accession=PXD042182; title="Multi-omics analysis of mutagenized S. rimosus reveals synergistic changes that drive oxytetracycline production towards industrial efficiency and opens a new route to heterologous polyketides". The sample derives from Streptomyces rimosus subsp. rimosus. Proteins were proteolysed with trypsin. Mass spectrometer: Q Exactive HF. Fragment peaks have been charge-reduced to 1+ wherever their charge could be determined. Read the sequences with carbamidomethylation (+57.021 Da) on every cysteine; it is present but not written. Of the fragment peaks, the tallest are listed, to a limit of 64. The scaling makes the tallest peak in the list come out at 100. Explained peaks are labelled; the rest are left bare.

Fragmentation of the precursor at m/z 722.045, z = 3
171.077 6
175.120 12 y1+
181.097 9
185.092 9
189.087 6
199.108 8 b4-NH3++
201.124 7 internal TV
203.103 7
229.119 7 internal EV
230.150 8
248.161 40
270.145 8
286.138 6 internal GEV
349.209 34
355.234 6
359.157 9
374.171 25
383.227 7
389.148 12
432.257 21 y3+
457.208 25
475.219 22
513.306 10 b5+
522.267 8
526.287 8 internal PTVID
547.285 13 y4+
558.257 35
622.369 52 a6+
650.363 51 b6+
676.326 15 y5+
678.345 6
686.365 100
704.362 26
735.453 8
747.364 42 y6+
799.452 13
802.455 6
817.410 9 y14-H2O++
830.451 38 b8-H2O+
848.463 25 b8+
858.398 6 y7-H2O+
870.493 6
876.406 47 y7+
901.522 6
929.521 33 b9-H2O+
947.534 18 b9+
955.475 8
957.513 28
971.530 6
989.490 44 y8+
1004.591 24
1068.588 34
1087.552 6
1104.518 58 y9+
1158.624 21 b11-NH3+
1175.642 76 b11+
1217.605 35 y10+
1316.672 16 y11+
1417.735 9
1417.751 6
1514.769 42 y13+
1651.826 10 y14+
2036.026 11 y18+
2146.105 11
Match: KGEVVHPTVIDIEAEDKER
Probability correct: 0.99
Lower-ranked matches: none
Modifications: none; Molecular formula: C93H154N26O33; Calculated monoisotopic mass: 2163.1172 Da; Share of listed intensity explained: 56%; Backbone bonds with an ion: 13 of 18; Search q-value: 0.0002; Observed mass: 2163.113 Da